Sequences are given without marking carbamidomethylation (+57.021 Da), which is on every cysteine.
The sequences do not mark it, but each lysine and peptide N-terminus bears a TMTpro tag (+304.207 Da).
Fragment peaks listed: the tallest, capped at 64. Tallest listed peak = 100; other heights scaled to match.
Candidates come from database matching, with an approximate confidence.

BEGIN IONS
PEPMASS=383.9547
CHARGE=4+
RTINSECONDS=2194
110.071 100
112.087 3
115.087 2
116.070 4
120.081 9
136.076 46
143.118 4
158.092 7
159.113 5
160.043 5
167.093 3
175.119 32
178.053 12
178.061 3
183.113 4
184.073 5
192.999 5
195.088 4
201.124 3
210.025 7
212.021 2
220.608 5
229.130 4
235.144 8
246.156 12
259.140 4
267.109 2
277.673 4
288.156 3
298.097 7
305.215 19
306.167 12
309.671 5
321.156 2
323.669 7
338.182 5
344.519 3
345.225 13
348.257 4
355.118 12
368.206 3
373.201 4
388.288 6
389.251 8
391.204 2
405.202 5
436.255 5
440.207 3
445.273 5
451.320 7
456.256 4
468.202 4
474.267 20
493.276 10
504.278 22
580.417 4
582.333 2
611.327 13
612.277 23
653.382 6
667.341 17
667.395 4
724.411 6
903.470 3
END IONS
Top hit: M(ox)GHYLHEVAR (confidence 0.75); or MGH(ox)YLHEVAR (confidence 0.25)
From protein: Albumin (Alb, P07724)
Residues: 159-168
Fragment matches under the best match: y1 (175.119), y2 (246.156), y3 (345.225), y4 (474.267), y5 (611.327), y5(2+) (306.167), y6 (724.411), b3(2+) (323.669), b4(2+) (405.202), y1-NH3 (158.092), y2-NH3 (229.130), y4-H2O (456.256), b2-CH4SO (445.273), b3-CH4SO (582.333), internal GH-CO (167.093), internal GH (195.088), internal HE (267.109), imm(H) (110.071), imm(R-NH3) (112.087), imm(Y) (136.076), tag ion (305.215)

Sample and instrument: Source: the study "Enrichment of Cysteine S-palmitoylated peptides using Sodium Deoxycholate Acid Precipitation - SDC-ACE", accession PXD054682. The study's record names Acyrthosiphon pisum and Mus musculus. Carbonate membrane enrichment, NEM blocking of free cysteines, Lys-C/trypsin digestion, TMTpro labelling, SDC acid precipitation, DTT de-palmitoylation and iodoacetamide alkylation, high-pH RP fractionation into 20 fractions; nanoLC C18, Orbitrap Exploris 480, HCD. Experimental condition: material: tissue membrane protein fraction (pooled TMT mix of six tissues); tmt channels: kidney, heart, brain, liver, brown adipose tissue, white adipose tissue (2 replicates each), tissue mixture; extract: SDC-ACE enriched de-palmitoylated peptides; method: TMTpro labelling, high pH RP fractionation, Orbitrap Exploris 480, HCD; fraction: high pH fraction 04. Enzyme: trypsin. Peptide fragmentation: HCD.